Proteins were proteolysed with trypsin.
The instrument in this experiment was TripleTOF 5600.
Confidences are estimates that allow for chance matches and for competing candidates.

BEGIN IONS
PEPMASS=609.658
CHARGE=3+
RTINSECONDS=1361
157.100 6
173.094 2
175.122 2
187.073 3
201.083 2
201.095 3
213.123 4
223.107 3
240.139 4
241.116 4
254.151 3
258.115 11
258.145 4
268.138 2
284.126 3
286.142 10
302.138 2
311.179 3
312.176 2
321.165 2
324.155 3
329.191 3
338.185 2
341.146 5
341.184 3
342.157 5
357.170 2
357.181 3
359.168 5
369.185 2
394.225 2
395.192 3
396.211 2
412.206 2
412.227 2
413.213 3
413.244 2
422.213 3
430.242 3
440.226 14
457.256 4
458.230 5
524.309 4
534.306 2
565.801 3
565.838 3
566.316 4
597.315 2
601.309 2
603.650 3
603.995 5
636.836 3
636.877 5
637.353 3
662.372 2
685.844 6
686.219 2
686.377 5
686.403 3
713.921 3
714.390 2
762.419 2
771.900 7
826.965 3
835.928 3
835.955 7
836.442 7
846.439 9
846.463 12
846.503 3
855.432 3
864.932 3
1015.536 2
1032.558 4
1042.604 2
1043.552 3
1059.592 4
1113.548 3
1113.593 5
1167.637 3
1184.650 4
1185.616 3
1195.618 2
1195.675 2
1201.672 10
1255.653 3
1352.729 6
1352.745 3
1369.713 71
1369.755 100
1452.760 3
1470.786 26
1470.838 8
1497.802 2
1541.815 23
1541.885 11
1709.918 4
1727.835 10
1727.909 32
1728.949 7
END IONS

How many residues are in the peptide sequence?
19 amino acid residues.

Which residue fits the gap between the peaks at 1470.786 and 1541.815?
The gap equals 71.029 and corresponds to alanine (A), which has a residue mass of 71.037.

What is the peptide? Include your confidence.
VGEATPAAAGRPSAGPVYR - 99%

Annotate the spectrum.
b2 = 157.10, int(AT) = 173.09, y1 = 175.12, int(GE) = 187.07, int(PAA) = 240.14, int(GPV) = 254.15, int(GEA) = 258.12, a3 = 258.15, b3-H2O = 268.14, int(EAT-H2O) = 284.13, b3 = 286.14, int(EAT) = 302.14, int(PAAA) = 311.18, y2-NH3 = 321.17, y2 = 338.19, int(ATPA) = 341.18, b4 = 357.18, int(RPSA) = 412.23, b5-H2O = 440.23, b5 = 458.23, y4 = 534.31, y11++ = 565.80, y12++ = 601.31, p-H2O+++ = 603.65, p-NH3+++ = 604.00, y13++ = 636.84, y6 = 662.37, y16-H2O++ = 762.42, y17-H2O++ = 826.97, y17++ = 835.93, y8 = 846.44, y18-H2O++ = 855.43, y10 = 1059.59, y11-NH3 = 1113.59, y12-NH3 = 1184.65, y12 = 1201.67, y13-NH3 = 1255.65, y14-NH3 = 1352.73, y14 = 1369.71, y15-H2O = 1452.76, y15 = 1470.79, y16 = 1541.82, y18-H2O = 1709.92, y18 = 1727.91